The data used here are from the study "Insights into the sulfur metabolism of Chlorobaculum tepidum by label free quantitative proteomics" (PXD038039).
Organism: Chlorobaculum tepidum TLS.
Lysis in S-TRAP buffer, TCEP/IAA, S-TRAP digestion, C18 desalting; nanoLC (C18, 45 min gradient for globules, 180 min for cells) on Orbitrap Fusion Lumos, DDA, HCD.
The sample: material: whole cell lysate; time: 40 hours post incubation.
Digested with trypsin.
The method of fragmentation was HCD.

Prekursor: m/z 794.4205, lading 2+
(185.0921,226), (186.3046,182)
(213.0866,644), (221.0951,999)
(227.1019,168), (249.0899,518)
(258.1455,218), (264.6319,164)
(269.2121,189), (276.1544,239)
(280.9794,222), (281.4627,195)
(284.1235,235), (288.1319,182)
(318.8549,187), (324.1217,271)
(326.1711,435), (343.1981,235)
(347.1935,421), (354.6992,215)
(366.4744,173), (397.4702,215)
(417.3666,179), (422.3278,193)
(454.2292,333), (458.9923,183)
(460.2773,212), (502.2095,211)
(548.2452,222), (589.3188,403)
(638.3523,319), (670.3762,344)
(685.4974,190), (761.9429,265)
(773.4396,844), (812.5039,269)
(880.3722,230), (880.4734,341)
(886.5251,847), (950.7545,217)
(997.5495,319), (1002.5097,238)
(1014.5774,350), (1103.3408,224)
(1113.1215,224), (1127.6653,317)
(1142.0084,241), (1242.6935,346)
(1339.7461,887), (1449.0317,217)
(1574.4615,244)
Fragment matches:
276.1544: y2
347.1935: y3
460.2773: y4
589.3188: y5
773.4396: y7
886.5251: y8
1014.5774: y9
1127.6653: y10
1242.6935: y11
1339.7461: y12
670.3762: y12++
249.0899: b2
258.1455: y2-H2O
997.5495: y9-NH3
185.0921: b2-CH4SO
221.0951: a2
213.0866: internal PD
326.1711: internal PDL
454.2292: internal PDLQ
638.3523: internal PDLQLA
Suggested sequence: M(ox)TPDLQLALELAEK (confidence 99%)
Mods: oxidation on M1 | Elemental formula: C69H118N16O24S | Calculated mass: 1586.8226 Da | Matched intensity: 58% | Bond coverage: 10 of 13 | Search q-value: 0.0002 | Observed mass: 1586.826 Da | Termini: one end was not made by the enzyme | Residues the ladder does not order: M1-T2, A8-L9, E13-K14